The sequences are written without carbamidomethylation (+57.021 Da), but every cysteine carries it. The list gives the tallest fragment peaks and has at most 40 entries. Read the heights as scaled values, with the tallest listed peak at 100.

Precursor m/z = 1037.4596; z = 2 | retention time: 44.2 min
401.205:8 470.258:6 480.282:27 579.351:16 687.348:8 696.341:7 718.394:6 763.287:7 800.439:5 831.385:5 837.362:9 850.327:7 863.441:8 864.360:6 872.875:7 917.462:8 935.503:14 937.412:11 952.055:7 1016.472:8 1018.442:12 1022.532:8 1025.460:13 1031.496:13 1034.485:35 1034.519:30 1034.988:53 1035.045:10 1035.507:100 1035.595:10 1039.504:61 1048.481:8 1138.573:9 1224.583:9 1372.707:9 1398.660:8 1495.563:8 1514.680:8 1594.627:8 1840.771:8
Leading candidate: SIEACDSSSDSPCVVFVSK
Certainty: confident
Modified residues: only the fixed ones; Molecular formula: C85H136N22O34S2; Intensity explained: 27%; Cleavages seen: 11 of 18; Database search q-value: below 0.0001
Peak assignments:
mz,ion
480.282,y4
579.351,y5
935.503,y8
937.412,y17^2
1224.583,y11
837.362,y15^2
1594.627,b15
1840.771,b17
1022.532,y9
1398.660,y13
1495.563,b14
401.205,b4
872.875,y16^2
763.287,b7
850.327,b8
864.360,y16-NH3^2

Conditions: organism=Arabidopsis thaliana. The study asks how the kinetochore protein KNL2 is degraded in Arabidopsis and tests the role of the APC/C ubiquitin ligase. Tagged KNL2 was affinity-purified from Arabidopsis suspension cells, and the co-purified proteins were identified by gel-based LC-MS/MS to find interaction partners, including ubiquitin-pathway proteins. Recorded for this sample: extract: IgG bead affinity purification, in-gel tryptic digest. Proteins were subjected to digestion with trypsin. For these measurements the instrument was maXis.